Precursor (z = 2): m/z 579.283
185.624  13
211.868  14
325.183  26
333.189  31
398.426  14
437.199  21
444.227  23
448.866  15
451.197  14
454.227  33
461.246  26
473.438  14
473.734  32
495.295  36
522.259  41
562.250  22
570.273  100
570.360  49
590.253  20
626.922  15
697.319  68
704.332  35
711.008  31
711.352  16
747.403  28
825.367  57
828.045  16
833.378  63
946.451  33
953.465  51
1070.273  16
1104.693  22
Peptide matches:
1. NPIEQDQKW	confident, 99%
PTMs: none
Calculated monoisotopic mass: 1156.5513 Da
Backbone bonds with an ion: 7 of 8
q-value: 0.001
From protein: Serine/threonine-protein kinase SMG1 (SMG1, Q96Q15)
Position in protein: 1305-1313
Organism: Homo sapiens
Neutral mass: 1156.551 Da
Peak identities: 325.183 b3+ | 333.189 y2+ | 437.199 b4-NH3+ | 444.227 y3-NH3+ | 454.227 b4+ | 461.246 y3+ | 473.734 y7++ | 522.259 y8++ | 570.273 p-H2O++ | 697.319 b6+ | 704.332 y5+ | 825.367 b7+ | 833.378 y6+ | 946.451 y7+ | 953.465 b8+

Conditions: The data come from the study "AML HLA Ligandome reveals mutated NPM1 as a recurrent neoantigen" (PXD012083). The biological material was derived from Homo sapiens. The sample: material: peripheral blood mononuclear cells; clinical group: acute myeloid leukemia; extract: HLA-bound peptides (immunoprecipitation). The peptides were not produced by a protease digestion step. Fragmented by CID.